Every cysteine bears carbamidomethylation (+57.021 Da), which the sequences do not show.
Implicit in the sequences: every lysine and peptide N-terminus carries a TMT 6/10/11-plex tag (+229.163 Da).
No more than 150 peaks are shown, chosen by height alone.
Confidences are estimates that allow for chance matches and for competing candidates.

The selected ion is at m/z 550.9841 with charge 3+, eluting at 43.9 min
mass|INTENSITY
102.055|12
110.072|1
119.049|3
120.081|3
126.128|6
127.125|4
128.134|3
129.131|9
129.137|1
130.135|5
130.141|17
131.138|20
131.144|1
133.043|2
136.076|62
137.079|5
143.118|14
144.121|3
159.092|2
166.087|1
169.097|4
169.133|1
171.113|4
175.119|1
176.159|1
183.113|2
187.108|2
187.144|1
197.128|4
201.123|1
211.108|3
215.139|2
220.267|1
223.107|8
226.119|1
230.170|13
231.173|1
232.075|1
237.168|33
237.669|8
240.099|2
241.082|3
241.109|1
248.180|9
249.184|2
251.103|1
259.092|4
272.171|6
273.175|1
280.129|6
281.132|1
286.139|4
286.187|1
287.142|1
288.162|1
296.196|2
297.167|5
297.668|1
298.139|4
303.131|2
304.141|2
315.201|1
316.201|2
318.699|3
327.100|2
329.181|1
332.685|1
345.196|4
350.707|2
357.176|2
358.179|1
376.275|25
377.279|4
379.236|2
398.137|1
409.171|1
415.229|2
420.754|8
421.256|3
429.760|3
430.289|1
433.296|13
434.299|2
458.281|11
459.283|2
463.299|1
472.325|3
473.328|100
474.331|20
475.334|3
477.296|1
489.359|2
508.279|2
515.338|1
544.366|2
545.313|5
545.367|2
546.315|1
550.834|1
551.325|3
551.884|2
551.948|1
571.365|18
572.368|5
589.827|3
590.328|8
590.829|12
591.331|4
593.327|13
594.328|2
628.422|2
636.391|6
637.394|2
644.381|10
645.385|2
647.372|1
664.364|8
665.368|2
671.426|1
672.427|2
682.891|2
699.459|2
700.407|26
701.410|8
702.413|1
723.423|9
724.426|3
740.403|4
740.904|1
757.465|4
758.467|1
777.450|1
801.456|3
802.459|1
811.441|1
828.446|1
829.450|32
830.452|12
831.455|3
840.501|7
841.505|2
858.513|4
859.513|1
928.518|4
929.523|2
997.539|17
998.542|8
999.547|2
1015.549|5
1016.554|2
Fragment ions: y1 +K = 376.275, y2 +P = 473.328, y2²⁺ = 237.168, y3 +Y = 636.391, y3²⁺ = 318.699, y4 +S = 723.423, b1 +D = 345.196, b2 +I = 458.281, b3 +L = 571.365, b4 +E = 700.407, b5 +E = 829.450, b6 +V = 928.518, b7 +S = 1015.549, b5-H2O = 811.441, b7-H2O = 997.539, a2 = 430.289, a5 = 801.456, parent-NH3³⁺ = 545.313, int. VS-H2O = 169.097, int. VS = 187.108, int. SY-CO = 223.107, int. EE-H2O = 241.082, int. SY = 251.103, int. EE = 259.092, imm E = 102.055, imm Y = 136.076, tag ion = 230.170, tag reporter = 126.128, tag reporter = 127.125, tag reporter = 128.134, tag reporter = 129.131, tag reporter = 129.137, tag reporter = 130.135, tag reporter = 130.141, tag reporter = 131.138, tag reporter = 131.144, imm Y isotope = 137.079, tag ion isotope = 231.173, y2²⁺ isotope = 237.669, y1 isotope = 377.279, b2 isotope = 459.283, y2 isotope = 474.331, y2 2nd isotope = 475.334, b3 isotope = 572.368, y3 isotope = 637.394, b4 isotope = 701.410, b4 2nd isotope = 702.413, y4 isotope = 724.426, a5 isotope = 802.459, b5 isotope = 830.452, b5 2nd isotope = 831.455, b6 isotope = 929.523, b7-H2O isotope = 998.542, b7-H2O 2nd isotope = 999.547, b7 isotope = 1016.554
Shortlist:
1. DILEEVSYPK	confident
Calculated mass: 1649.9282 Da
Mass error: +1.4 ppm
Share of listed intensity explained: 68%
Bond coverage: 9 of 9
Residues whose order the peaks leave open: none

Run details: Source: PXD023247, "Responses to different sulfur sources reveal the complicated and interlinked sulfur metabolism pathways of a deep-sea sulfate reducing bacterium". The analysed material came from Oceanidesulfovibrio marinus. Recorded for this sample: run type: fraction series; strain: CS1; material: cells. enzyme=trypsin. Note that the data were acquired on Q Exactive Plus with HCD fragmentation.